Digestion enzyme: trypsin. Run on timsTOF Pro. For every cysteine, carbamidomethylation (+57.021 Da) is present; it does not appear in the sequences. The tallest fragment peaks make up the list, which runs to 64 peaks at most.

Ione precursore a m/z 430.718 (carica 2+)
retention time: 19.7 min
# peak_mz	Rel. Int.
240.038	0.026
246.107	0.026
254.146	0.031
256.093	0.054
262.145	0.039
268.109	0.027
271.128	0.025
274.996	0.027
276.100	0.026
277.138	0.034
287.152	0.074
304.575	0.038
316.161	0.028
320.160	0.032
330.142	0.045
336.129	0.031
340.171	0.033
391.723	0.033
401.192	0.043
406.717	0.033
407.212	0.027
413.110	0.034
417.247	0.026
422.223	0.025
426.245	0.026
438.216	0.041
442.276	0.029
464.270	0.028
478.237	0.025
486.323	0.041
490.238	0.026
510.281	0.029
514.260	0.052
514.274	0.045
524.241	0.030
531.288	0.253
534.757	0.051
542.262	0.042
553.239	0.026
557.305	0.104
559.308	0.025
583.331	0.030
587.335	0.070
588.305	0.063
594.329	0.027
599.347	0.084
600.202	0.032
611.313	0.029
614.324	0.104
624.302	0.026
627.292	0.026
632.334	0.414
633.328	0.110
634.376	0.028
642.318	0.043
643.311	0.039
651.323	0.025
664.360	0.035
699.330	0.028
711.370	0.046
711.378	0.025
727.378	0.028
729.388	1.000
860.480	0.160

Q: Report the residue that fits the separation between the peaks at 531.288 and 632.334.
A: For a gap of 101.046, the match is threonine (T), with residue mass 101.048.

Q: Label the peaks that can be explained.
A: y3 at 417.247 | y4 at 531.288 | y5 at 632.334 | y6 at 729.388 | y4-NH3 at 514.260 | y5-H2O at 614.324 | y6-H2O at 711.378

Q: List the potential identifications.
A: MPTNELR [99%]

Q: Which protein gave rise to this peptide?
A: TadB-related pilus assembly protein CpaG (cpaG, A0A0H3CC65), residues 214 to 220.

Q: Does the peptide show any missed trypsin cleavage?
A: Count: 0.

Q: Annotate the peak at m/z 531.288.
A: m/z: 531.288 | Ion: y4 | Description: the last 4 residues (NELR), charge 1+